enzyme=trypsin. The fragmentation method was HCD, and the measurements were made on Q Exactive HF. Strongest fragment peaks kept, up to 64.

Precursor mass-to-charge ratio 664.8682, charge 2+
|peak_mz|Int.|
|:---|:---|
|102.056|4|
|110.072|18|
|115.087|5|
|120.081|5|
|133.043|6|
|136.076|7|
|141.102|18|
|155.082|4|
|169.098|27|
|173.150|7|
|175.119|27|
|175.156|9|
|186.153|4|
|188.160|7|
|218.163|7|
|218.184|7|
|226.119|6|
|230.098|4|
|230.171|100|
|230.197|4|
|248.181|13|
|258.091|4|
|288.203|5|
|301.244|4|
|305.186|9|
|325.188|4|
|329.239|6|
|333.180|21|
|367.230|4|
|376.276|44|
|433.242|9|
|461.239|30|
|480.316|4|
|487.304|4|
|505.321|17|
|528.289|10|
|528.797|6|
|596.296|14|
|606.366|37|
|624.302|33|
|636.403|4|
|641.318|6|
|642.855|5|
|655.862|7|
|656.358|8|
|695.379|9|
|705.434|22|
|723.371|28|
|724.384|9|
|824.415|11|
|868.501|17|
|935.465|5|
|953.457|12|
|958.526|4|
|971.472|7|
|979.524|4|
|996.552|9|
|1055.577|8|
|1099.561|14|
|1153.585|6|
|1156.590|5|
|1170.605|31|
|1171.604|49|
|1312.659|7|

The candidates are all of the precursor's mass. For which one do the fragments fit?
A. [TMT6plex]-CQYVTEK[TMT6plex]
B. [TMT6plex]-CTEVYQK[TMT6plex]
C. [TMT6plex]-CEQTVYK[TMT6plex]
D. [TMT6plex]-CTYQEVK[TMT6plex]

The peptide is [TMT6plex]-CQYVTEK[TMT6plex] (A). Matched b and y ions per candidate: 12 for A, 4 for B, 4 for C and 4 for D.

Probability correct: 99%
Assigned peaks: 230.171 intact tag, 376.276 y1, 606.366 y3, 624.302 b3, 461.239 b2, 723.371 b4, 705.434 y4, 333.180 b1, 868.501 y5, 505.321 y2, 953.457 b6, 824.415 b5, 996.552 y6, 695.379 a4, 433.242 a2, 305.186 a1, 656.358 prec-NH3++, 136.076 imm Y, 655.862 prec-H2O++, 487.304 y2-H2O, 102.056 imm E, 979.524 y6-NH3